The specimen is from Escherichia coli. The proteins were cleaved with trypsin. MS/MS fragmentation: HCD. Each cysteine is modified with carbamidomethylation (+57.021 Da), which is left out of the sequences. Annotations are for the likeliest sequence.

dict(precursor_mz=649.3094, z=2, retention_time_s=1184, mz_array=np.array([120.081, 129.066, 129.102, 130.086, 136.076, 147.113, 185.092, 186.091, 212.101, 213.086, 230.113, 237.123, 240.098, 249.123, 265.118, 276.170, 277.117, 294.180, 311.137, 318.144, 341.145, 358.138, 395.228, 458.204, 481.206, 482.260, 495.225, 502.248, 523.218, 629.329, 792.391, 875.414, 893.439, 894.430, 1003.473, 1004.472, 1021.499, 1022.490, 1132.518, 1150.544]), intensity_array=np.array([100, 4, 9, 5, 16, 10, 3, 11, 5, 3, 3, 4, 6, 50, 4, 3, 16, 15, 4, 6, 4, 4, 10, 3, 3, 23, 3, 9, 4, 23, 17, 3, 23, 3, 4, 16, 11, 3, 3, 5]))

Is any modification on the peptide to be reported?
Negative.

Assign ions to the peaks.
y(1) +K = 147.113 | y(2) +F = 294.180 | y(3) +T = 395.228 | y(4) +S = 482.260 | y(5) +F = 629.329 | y(6) +Y = 792.391 | y(7) +T = 893.439 | y(8) +Q = 1021.499 | y(9) +E = 1150.544 | b(2) +FE = 277.117 | y(1)-H2O = 129.102 | y(1)-NH3 = 130.086 | y(2)-H2O = 276.170 | y(8)-NH3 = 1004.472 | y(8)-H2O(2+) = 502.248 | a(2) = 249.123 | int QT-H2O = 212.101 | int QT = 230.113 | int TY-CO = 237.123 | int TY = 265.118 | int YF = 311.137 | immonium F = 120.081 | immonium Y = 136.076

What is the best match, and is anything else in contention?
1. FEQTYFSTFK (prob. 99%)